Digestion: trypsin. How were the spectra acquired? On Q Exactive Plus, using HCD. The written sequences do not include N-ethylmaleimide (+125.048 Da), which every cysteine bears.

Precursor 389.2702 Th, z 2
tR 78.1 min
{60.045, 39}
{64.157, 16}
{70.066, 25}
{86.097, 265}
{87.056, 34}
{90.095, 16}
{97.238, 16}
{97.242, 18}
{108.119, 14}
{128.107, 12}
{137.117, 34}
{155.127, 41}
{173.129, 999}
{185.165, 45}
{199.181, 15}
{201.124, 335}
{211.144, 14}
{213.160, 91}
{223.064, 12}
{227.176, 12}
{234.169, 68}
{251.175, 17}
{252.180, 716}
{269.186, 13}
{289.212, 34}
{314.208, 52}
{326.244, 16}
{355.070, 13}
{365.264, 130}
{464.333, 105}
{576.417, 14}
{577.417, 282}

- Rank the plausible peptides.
    SLLVIPK[Label:13C(6)15N(2)]	confident

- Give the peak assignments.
  y1 155.127; y2 252.180; y3 365.264; y4 464.333; y5 577.417; y5(2+) 289.212; b2 201.124; b3 314.208; y1-H2O 137.117; y2-H2O 234.169; a1 60.045; a2 173.129; int. LV-CO 185.165; int. LL-CO 199.181; int. IP 211.144; int. LV 213.160; int. LL 227.176; int. LLV 326.244; imm(P) 70.066; imm(L/I) 86.097

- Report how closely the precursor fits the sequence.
  Since the calculated m/z is 389.2698, the error works out to +0.9 ppm.